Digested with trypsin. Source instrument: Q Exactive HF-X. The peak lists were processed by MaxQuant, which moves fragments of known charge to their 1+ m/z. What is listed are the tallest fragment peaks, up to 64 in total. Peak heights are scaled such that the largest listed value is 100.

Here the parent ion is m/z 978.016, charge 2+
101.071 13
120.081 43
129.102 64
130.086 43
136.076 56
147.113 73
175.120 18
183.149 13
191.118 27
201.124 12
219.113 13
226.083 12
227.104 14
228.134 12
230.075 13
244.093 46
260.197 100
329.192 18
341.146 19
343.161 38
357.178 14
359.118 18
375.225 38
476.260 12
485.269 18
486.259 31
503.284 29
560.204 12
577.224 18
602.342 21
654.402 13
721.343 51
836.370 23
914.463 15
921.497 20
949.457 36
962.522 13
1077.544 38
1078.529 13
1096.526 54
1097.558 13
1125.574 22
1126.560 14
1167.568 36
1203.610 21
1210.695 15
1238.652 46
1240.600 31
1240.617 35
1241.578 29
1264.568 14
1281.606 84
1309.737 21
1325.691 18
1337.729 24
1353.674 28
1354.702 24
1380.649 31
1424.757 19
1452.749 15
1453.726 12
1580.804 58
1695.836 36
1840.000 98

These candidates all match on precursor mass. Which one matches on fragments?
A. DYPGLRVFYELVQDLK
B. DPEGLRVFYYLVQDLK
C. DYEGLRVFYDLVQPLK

B, that is, DPEGLRVFYYLVQDLK.

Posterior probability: 0.99
Assignments:
Q immonium	101.07
F immonium	120.08
y1-H2O	129.10
y1-NH3	130.09
Y immonium	136.08
y1	147.11
int. PE	227.10
int. VQ	228.13
int. QD	244.09
y2	260.20
int. VQD	343.16
int. QDL	357.18
y3	375.23
y4-H2O	485.27
y4-NH3	486.26
y4	503.28
y5	602.34
b8	914.46
b9	1077.54
b10	1240.60
a11	1325.69
b11	1353.67
a12	1424.76
b12	1452.75
b13	1580.80
b14	1695.84
y15	1840.00